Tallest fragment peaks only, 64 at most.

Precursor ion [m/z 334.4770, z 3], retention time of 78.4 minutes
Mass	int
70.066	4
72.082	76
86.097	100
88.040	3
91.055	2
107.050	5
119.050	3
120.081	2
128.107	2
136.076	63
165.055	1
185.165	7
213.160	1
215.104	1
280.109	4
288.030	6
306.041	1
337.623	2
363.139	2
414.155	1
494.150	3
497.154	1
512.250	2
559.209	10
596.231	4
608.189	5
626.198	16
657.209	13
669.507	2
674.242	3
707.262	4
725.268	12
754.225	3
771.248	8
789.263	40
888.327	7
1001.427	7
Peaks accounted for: 72.082 is immonium V | 86.097 is immonium L/I | 88.040 is immonium D | 120.081 is immonium F | 136.076 is immonium Y | 185.165 is a2+ | 213.160 is b2+ | 215.104 is internal VD | 559.209 is y4+ | 674.242 is y5+ | 771.248 is y6-H2O+ | 789.263 is y6+ | 888.327 is y7+
Best hit: IVDDDDYF
Est. probability: 80%
Next best: none found
Neutral mass: 1000.409 Da

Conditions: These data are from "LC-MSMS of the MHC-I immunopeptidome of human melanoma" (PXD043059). Derived from Homo sapiens. Recorded for this sample: extract: MHC class I immunoprecipitated peptides. Peptides analyzed as is, no protease digest. Recorded on orbitrap.